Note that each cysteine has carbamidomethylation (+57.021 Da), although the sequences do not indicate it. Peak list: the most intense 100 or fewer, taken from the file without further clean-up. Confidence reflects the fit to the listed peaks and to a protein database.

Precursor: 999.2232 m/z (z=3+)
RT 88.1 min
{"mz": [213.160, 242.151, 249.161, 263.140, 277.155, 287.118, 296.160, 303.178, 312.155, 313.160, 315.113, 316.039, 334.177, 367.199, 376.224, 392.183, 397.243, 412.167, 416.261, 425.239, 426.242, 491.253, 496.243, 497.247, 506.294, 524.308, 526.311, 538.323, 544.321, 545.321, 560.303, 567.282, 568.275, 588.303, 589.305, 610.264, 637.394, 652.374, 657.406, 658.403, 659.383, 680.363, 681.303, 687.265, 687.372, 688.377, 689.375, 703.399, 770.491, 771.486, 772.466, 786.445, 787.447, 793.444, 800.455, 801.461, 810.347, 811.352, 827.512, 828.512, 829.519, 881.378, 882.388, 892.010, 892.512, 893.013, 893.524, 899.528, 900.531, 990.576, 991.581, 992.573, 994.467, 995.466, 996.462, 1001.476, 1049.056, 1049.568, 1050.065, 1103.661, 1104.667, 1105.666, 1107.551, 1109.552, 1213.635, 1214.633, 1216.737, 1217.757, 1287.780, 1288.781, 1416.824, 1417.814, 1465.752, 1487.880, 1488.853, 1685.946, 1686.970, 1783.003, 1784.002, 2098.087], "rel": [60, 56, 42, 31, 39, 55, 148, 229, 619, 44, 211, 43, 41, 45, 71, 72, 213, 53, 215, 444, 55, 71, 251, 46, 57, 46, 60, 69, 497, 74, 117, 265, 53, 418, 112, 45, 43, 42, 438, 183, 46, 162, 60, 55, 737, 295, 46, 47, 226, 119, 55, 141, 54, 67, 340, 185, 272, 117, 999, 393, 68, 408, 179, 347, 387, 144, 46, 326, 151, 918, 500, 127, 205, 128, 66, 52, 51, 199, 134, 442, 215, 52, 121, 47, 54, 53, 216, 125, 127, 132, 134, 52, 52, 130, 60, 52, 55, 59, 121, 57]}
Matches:
* IVPVDIYVPGCPPTAEALLYGILQLQR 99%
Mods: only the fixed ones
Chemical formula: C139H223N33O38S
Calculated monoisotopic mass: 2994.6253 Da
Backbone bonds with an ion: 18 of 26
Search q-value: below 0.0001
Protein's organism: Mus musculus
Order not fixed by the main ion series: I1-V2, P3-D5, P9-C11, P13-A15, Q26-R27
What each peak is: 303.178 = y2 +QR | 416.261 = y3 +L | 544.321 = y4 +Q | 657.406 = y5 +L | 770.491 = y6 +I | 827.512 = y7 +G | 990.576 = y8 +Y | 1103.661 = y9 +L | 1216.737 = y10 +L | 1287.780 = y11 +A | 1416.824 = y12 +E | 1685.946 = y15 +PTA | 1783.003 = y16 +P | 892.010 = y16²⁺ | 1049.056 = y19²⁺ +PGC | 213.160 = b2 +IV | 524.308 = b5 +PVD | 637.394 = b6 +I | 800.455 = b7 +Y | 899.528 = b8 +V | 1213.635 = b11 +PGC | 526.311 = y4-H2O | 786.445 = y14-NH3²⁺ | 506.294 = b5-H2O | 772.466 = a7 | 242.151 = internal LQ | 249.161 = internal IY-CO | 263.140 = internal YV | 277.155 = internal IY | 296.160 = internal PPT | 312.155 = internal PVD | 315.113 = internal PGC | 334.177 = internal LYG | 367.199 = internal PPTA | 376.224 = internal IYV | 392.183 = internal DIY | 412.167 = internal PGCP | 425.239 = internal PVDI | 491.253 = internal VDIY | 496.243 = internal PPTAE | 567.282 = internal PPTAEA | 588.303 = internal PVDIY | 610.264 = internal PGCPPT | 687.372 = internal PVDIYV | 313.160 = internal PVD+i | 426.242 = internal PVDI+i | 497.247 = internal PPTAE+i | 545.321 = y4+i | 589.305 = internal PVDIY+i | 688.377 = internal PVDIYV+i | 689.375 = internal PVDIYV+2i | 801.461 = b7+i | 828.512 = y7+i | 829.519 = y7+2i | 892.512 = y16²⁺+i | 893.013 = y16²⁺+2i | 900.531 = b8+i | 991.581 = y8+i | 1104.667 = y9+i | 1105.666 = y9+2i | 1214.633 = b11+i | 1288.781 = y11+i | 1784.002 = y16+i

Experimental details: The sample was sourced from Mus musculus. The sample: strain: GAN-KP gastric cancer cells; material: extracellular vesicles from conditioned medium. The sample was digested using trypsin. Recorded on Q Exactive.